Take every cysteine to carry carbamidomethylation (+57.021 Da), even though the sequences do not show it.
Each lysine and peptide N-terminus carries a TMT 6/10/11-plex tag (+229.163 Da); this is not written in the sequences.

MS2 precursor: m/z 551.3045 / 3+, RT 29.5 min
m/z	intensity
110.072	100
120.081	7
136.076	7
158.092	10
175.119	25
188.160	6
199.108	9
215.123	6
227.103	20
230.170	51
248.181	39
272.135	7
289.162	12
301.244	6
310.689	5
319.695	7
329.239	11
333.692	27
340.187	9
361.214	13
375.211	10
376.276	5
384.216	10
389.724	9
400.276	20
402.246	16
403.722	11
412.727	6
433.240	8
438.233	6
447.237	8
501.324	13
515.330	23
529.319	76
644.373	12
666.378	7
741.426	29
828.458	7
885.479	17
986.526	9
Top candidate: VAEHTGSPEILGGR
P(correct): 99%
Modified residues: only the fixed ones; Precursor error: +1.5 ppm; Bond coverage: 12 of 13; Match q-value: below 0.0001; Measured neutral mass: 1650.892 Da
Ion assignments:
110.072	100	imm(H)
120.081	7	?
136.076	7	?
158.092	10	y1-NH3
175.119	25	y1
188.160	6	?
199.108	9	internal PE-CO
215.123	6	?
227.103	20	internal PE
230.170	51	tag ion
248.181	39	?
272.135	7	y3-NH3
289.162	12	y3
301.244	6	a1
310.689	5	?
319.695	7	?
329.239	11	b1
333.692	27	b4^2
340.187	9	internal PEI
361.214	13	?
375.211	10	b5-H2O^2
376.276	5	?
384.216	10	b5^2
389.724	9	?
400.276	20	b2
402.246	16	y4
403.722	11	b6-H2O^2
412.727	6	b6^2
433.240	8	?
438.233	6	?
447.237	8	b7-H2O^2
501.324	13	a3
515.330	23	y5
529.319	76	b3
644.373	12	y6
666.378	7	b4
741.426	29	y7
828.458	7	y8
885.479	17	y9
986.526	9	y10

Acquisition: Species sampled: Synechococcus elongatus PCC 7942 = FACHB-805. Sample details: strain: PCC 7942. enzyme=trypsin. The experiment used Q Exactive HF as its mass spectrometer.